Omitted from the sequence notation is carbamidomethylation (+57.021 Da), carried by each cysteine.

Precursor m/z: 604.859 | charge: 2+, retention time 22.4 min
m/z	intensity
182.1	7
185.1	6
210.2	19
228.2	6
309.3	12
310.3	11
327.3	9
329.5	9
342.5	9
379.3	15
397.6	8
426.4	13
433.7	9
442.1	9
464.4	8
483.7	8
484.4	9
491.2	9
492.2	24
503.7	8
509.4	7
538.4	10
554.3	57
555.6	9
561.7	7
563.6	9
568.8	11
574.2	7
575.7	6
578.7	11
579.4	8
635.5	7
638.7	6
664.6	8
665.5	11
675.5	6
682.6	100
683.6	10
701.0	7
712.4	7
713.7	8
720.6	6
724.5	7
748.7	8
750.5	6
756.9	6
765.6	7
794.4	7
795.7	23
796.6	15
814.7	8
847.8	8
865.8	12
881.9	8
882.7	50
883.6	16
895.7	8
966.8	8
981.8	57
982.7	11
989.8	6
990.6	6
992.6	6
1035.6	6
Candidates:
- QVVSLQQQLR(+10.01) (prob. 99%)
Molecular formula: C45[13C]6H91N13[15N]4O16
Monoisotopic mass: 1207.6912 Da
Bonds covered: 6 of 9
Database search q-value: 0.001
Order taken from the database: Q1-V2, Q8-R10
Assigned peaks: 426.4 y_3, 554.3 y_4, 682.6 y_5, 795.7 y_6, 882.7 y_7, 442.1 y_7++, 981.8 y_8, 228.2 b_2, 327.3 b_3, 664.6 y_5-H2O, 309.3 b_3-H2O, 509.4 b_5-H2O, 765.6 b_7-H2O, 683.6 y_5 13C, 796.6 y_6 13C, 883.6 y_7 13C, 982.7 y_8 13C

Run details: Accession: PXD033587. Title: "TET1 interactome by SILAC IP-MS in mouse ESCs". Derived from Mus musculus. Sample conditions: material: embryonic stem cells; silac mix: empty vector IP (light) vs Tet1 FLAG IP (heavy). The proteins had been digested by trypsin. The instrument was LTQ Orbitrap Velos, and the fragmentation method was CID. Fragment m/z values are accurate only to about 0.5.